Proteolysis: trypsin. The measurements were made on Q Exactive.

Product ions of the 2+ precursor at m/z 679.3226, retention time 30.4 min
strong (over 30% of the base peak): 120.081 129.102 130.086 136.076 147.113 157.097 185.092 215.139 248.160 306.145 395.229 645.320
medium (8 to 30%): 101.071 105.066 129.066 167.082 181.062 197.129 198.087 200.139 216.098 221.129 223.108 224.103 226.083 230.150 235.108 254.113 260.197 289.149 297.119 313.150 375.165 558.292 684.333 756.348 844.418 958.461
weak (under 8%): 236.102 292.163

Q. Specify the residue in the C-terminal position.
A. K = lysine.

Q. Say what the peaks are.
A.
immonium Q 101.071
immonium F 120.081
y1-H2O 129.102
y1-NH3 130.086
immonium Y 136.076
y1 147.113
a2 157.097
b2-H2O 167.082
b2 185.092
int SQ-H2O 198.087
int SQ 216.098
y2-H2O 230.150
y2 248.160
b3-H2O 254.113
int PSQ 313.150
y3 395.229
y4 558.292
y5 645.320
y6-NH3 756.348
y7 844.418
y8 958.461

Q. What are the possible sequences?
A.
1. SPSQNAQSYFTK (confident, 99%)

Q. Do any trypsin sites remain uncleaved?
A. No.

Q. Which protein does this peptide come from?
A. Rqc2 homolog RqcH (rqcH, A0A0B6A6P2), residues 368 to 379.